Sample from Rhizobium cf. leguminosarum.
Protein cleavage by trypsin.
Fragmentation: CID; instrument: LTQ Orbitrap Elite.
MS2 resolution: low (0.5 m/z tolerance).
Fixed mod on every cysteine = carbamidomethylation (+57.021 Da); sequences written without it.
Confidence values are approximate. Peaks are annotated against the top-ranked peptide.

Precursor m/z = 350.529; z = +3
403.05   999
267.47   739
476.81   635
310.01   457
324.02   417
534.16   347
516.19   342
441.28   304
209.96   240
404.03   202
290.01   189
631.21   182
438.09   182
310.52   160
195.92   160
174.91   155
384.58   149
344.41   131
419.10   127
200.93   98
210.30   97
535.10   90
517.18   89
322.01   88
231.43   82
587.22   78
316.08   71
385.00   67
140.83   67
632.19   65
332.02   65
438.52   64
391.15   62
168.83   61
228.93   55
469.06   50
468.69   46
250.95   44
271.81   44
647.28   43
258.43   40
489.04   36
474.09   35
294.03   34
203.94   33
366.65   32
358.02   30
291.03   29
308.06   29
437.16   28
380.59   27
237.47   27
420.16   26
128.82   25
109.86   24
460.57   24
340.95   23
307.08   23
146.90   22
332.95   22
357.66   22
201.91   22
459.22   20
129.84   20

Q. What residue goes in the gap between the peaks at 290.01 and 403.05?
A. Observed 113.04, residue mass 113.08, matched to leucine or isoleucine (L/I).

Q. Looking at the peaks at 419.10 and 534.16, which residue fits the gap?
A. The gap equals 115.06 and corresponds to aspartate (D), which has a residue mass of 115.03.

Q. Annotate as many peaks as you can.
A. 174.91 = y1, 290.01 = y2, 403.05 = y3, 516.19 = y4, 631.21 = y5, 316.08 = y5^2+, 384.58 = y6^2+, 441.28 = y7^2+, 476.81 = y8^2+, 419.10 = b4, 209.96 = b4^2+, 534.16 = b5, 267.47 = b5^2+, 647.28 = b6, 324.02 = b6^2+, 380.59 = b7^2+, 438.09 = b8^2+, 200.93 = b4-18^2+, 344.41 = prec-18^3+, 109.86 = Imm-H, 404.03 = y3 iso1, 420.16 = b4 iso1, 517.18 = y4 iso1, 535.10 = b5 iso1, 632.19 = y5 iso1

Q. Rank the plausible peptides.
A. PALHDILDR
Estimated confidence: secure, 99%

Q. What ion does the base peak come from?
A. m/z 403.05 corresponds to y3, i.e. the last 3 residues (LDR), charge 1+.

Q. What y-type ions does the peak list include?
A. y1, y2, y3, y4, y5, y6, y7 and y8.

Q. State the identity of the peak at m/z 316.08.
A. At m/z 316.08 the ion is y5^2+, which denotes the last 5 residues (DILDR), charge 2+.